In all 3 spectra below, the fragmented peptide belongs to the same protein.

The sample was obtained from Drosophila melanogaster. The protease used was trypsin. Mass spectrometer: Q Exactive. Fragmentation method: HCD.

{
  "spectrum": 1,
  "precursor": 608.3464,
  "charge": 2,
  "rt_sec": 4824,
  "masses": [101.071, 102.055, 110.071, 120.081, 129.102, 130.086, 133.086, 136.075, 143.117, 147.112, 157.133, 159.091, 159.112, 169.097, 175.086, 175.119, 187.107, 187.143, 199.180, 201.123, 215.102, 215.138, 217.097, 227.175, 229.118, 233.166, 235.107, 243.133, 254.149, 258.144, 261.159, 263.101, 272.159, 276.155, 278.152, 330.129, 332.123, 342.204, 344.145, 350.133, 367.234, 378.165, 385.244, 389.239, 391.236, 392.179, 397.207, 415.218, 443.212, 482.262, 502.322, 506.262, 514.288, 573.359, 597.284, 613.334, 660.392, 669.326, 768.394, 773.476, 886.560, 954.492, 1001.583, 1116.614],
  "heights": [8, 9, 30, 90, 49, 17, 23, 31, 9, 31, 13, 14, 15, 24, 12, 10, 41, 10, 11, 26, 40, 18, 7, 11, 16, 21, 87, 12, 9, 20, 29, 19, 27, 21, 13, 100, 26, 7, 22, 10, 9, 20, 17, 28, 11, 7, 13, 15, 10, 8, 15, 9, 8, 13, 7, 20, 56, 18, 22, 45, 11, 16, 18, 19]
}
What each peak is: 147.112 y(1) +K; 276.155 y(2) +E; 389.239 y(3) +L; 502.322 y(4) +L; 573.359 y(5) +A; 660.392 y(6) +S; 773.476 y(7) +L; 886.560 y(8) +L; 1001.583 y(9) +D; 1116.614 y(10) +D; 215.102 b(2) +VD; 330.129 b(3) +D; 443.212 b(4) +L; 129.102 y(1)-H2O; 130.086 y(1)-NH3; 258.144 y(2)-H2O; 187.107 a(2); 415.218 a(4); 254.149 LSA-H2O internal; 272.159 LSA internal; 342.204 DLL internal; 344.145 DDL internal; 385.244 LLSA internal; 102.055 immonium E
Ranking:
* VDDLLSALLEK, firm, 99%

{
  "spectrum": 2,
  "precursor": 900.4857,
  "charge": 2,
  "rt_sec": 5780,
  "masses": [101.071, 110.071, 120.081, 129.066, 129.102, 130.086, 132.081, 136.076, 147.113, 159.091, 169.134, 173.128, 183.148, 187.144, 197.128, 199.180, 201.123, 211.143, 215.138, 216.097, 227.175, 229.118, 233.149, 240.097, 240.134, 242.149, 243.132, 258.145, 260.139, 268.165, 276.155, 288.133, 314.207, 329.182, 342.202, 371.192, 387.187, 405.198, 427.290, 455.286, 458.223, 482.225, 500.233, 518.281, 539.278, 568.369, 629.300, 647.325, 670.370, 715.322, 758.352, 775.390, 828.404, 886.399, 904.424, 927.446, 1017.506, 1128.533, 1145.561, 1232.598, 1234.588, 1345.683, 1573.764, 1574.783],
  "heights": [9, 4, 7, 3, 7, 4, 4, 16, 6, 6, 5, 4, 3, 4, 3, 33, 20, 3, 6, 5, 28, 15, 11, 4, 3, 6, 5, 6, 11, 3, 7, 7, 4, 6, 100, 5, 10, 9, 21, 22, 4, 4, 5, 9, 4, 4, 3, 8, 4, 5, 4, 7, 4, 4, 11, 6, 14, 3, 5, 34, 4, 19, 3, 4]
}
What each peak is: 147.113 y(1) +K; 276.155 y(2) +E; 405.198 y(3) +E; 518.281 y(4) +I; 647.325 y(5) +E; 904.424 y(7) +EQ; 1017.506 y(8) +L; 1145.561 y(9) +Q; 1232.598 y(10) +S; 1345.683 y(11) +I; 227.175 b(2) +LL; 342.202 b(3) +D; 455.286 b(4) +I; 568.369 b(5) +I; 129.102 y(1)-H2O; 130.086 y(1)-NH3; 258.145 y(2)-H2O; 387.187 y(3)-H2O; 758.352 y(6)-NH3; 1128.533 y(9)-NH3; 199.180 a(2); 314.207 a(3); 427.290 a(4); 173.128 IS-CO internal; 201.123 IS internal; 215.138 LE-CO internal; 216.097 SQ internal; 229.118 LD internal; 242.149 QL internal; 243.132 LE internal; 329.182 ISQ internal; 371.192 QLE internal; 458.223 SQLE internal; 500.233 LEQE internal; 101.071 immonium Q
Ranking:
* LLDIISQLEQEIEEK, firm, 99%

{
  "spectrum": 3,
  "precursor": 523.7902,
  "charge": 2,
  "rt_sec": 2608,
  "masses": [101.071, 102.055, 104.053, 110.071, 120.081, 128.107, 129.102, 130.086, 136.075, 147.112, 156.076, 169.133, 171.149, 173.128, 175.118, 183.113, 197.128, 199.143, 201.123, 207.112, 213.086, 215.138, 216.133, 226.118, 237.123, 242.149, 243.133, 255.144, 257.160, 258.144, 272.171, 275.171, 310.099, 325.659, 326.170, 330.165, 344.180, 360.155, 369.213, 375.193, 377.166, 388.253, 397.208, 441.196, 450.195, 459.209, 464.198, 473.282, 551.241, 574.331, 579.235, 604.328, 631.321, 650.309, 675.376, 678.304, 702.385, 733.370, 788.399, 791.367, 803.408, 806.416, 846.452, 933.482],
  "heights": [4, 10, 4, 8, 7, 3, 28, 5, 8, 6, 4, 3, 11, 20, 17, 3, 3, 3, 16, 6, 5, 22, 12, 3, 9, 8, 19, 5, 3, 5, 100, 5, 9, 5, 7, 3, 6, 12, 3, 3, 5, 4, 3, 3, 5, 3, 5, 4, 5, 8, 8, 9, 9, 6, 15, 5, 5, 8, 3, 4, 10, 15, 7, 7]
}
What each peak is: 147.112 y(1) +K; 275.171 y(2) +Q; 388.253 y(3) +I; 604.328 y(5) +SE; 733.370 y(6) +E; 846.452 y(7) +L; 933.482 y(8) +S; 201.123 b(2) +LS; 129.102 y(1)-H2O; 130.086 y(1)-NH3; 257.160 y(2)-H2O; 258.144 y(2)-NH3; 183.113 b(2)-H2O; 173.128 a(2); 101.071 immonium Q; 102.055 immonium E
Ranking:
* LSLESEIQK, firm, 99%

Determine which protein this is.
Kinesin-like kinetochore motor protein CENP-meta (cmet, Q9NCG0).